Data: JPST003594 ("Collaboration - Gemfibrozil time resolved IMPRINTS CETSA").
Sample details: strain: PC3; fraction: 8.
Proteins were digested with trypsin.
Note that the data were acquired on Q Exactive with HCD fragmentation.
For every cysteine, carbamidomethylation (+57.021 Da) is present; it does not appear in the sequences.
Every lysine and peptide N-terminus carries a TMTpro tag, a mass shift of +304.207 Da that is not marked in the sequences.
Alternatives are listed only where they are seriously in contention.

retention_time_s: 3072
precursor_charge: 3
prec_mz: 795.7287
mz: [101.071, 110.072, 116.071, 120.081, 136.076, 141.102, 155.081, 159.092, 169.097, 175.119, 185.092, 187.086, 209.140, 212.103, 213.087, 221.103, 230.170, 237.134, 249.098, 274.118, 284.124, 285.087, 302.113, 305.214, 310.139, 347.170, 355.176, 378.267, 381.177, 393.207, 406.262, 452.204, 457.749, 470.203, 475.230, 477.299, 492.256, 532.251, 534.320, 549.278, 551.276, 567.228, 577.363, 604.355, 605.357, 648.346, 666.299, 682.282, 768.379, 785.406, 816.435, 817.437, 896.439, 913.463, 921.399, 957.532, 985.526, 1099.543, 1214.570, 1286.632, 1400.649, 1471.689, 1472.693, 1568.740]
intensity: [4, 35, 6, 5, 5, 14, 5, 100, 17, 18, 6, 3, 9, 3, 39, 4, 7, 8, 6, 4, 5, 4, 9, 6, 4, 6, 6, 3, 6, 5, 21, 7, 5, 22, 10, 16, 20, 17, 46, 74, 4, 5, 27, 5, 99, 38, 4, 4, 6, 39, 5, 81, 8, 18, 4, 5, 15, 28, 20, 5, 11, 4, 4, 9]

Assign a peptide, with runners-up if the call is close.
  TAGAPDPAWDWQHVGPGYR | 0.99

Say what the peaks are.
| m/z | ion |
|---|---|
| 159.09 | immonium W |
| 605.36 | b4 |
| 817.44 | b6 |
| 549.28 | y5 |
| 534.32 | b3 |
| 785.41 | y7 |
| 213.09 | internal PD |
| 648.35 | y6 |
| 110.07 | immonium H |
| 1099.54 | y9 |
| 577.36 | a4 |
| 470.20 | internal DPAW |
| 406.26 | b1 |
| 1214.57 | y10 |
| 492.26 | y4 |
| 913.46 | y8 |
| 175.12 | y1 |
| 169.10 | internal AP |
| 532.25 | y5-NH3 |
| 477.30 | b2 |
| 985.53 | b8 |
| 141.10 | internal AP-CO |
| 1400.65 | y11 |
| 475.23 | y4-NH3 |
| 209.14 | internal HV-CO |
| 1568.74 | y13 |
| 302.11 | internal WD |
| 896.44 | y8-NH3 |
| 237.13 | internal HV |
| 452.20 | internal WQH |
| 768.38 | y7-NH3 |
| 355.18 | internal PAW |
| 305.21 | whole tag |
| 185.09 | internal PD-CO |
| 381.18 | internal APDP |
| 393.21 | y7++ |
| 1286.63 | b10 |
| 567.23 | internal DWQH |
| 957.53 | a8 |
| 284.12 | internal APD |
| 155.08 | internal GP |
| 136.08 | immonium Y |
| 682.28 | internal PDPAWD |
| 274.12 | internal WD-CO |
| 310.14 | internal PDP |
| 101.07 | immonium Q |
| 1472.69 | y12 M+1 |
| 1471.69 | y12 |
| 551.28 | internal WQHV |
| 212.10 | internal GPG |
| 378.27 | a1 |

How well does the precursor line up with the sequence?
The m/z should be 795.7280 in theory, so the error is +0.8 ppm.